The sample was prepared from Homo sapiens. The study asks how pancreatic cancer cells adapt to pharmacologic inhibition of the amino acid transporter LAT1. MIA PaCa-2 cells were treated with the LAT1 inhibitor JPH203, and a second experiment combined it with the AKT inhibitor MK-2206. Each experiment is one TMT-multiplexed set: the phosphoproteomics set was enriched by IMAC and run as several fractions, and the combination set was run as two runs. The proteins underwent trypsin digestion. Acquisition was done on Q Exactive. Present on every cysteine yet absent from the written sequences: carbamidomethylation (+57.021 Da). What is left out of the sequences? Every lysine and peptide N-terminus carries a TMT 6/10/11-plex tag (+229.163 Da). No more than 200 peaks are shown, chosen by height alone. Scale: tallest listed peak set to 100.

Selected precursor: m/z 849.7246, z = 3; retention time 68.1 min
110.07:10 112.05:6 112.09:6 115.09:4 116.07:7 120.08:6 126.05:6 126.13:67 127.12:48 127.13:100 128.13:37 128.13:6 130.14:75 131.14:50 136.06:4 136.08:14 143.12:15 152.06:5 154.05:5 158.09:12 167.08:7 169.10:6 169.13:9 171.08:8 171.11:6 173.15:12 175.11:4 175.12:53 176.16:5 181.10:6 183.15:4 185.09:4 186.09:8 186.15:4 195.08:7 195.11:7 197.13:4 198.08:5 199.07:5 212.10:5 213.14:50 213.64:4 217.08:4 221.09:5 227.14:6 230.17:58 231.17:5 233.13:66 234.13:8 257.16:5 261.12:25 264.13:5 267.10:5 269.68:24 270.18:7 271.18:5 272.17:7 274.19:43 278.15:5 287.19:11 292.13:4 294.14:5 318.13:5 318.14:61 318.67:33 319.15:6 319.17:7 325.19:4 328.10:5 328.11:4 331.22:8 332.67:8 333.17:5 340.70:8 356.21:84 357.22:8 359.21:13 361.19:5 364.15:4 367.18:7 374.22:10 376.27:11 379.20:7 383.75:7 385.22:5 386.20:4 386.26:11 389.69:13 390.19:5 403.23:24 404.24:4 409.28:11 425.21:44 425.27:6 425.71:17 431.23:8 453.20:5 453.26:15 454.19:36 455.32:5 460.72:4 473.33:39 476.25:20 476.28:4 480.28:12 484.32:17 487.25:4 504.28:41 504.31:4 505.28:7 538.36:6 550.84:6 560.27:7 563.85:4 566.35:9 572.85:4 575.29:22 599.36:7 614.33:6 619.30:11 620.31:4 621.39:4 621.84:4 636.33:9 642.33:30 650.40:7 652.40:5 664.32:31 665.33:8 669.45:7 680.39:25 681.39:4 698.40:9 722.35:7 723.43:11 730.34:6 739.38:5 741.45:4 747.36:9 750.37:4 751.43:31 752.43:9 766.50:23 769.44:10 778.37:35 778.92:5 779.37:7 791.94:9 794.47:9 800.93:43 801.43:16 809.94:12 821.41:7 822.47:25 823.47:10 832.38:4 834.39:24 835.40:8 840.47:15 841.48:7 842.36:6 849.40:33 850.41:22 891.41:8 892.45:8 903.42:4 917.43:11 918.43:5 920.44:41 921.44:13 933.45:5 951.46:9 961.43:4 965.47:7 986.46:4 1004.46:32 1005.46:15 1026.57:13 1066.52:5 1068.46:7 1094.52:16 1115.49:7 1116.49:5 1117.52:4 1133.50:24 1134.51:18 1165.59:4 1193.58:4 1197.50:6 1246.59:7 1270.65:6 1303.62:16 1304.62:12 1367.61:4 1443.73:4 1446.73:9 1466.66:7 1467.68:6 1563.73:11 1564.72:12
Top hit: GS(ph)PLNAAPYGIESM(ox)SQDTEVR (confident)
PTMs: phosphorylation on S2 and oxidation on M14; Molecular formula: C101[13C]4H169N27[15N]O41PS; Mass error: -1.7 ppm; Bonds covered: 15 of 20; Organism: Homo sapiens; Order not shown by the fragments: P3-L4, P8-Y9, G10-I11, S13-M14
Annotated peaks: 112.09: imm. R-NH3, 126.13: reporter ion, 127.12: reporter ion, 127.13: reporter ion, 128.13: reporter ion, 128.13: reporter ion, 130.14: reporter ion, 131.14: reporter ion, 136.08: imm. Y, 158.09: y1-NH3+, 175.12: y1+, 230.17: whole tag, 231.17: whole tag M+1, 257.16: y2-NH3+, 274.19: y2+, 287.19: b1+, 318.14: PYG internal, 319.15: PYG internal M+1, 325.19: PLN internal, 356.21: b2-H3PO4+, 357.22: b2-H3PO4+ M+1, 385.22: y3-H2O+, 386.20: y3-NH3+, 403.23: y3+, 404.24: y3+ M+1, 431.23: PYGI internal, 453.26: b3-H3PO4+, 454.19: b2+, 487.25: y4-NH3+, 504.28: y4+, 505.28: y4+ M+1, 560.27: PYGIE internal, 566.35: b4-H3PO4+, 619.30: y5+, 620.31: y5+ M+1, 636.33: a4+, 664.32: b4+, 665.33: b4+ M+1, 680.39: b5-H3PO4+, 681.39: b5-H3PO4+ M+1, 730.34: y6-NH3+, 747.36: y6+, 750.37: a5+, 751.43: b6-H3PO4+, 752.43: b6-H3PO4+ M+1, 778.37: b5+, 779.37: b5+ M+1, 822.47: b7-H3PO4+, 823.47: b7-H3PO4+ M+1, 832.38: b6-NH3+, 834.39: y7+, 835.40: y7+ M+1, 892.45: a7+, 903.42: b7-NH3+, 917.43: y8-CH4SO+, 918.43: y8-CH4SO+ M+1, 920.44: b7+, 921.44: b7+ M+1, 1004.46: y9-CH4SO+, 1005.46: y9-CH4SO+ M+1, 1068.46: y9+, 1133.50: y10-CH4SO+, 1134.51: y10-CH4SO+ M+1, 1197.50: y10+, 1246.59: y11-CH4SO+, 1303.62: y12-CH4SO+, 1304.62: y12-CH4SO+ M+1, 1367.61: y12+, 1466.66: y13-CH4SO+, 1467.68: y13-CH4SO+ M+1, 1563.73: y14-CH4SO+, 1564.72: y14-CH4SO+ M+1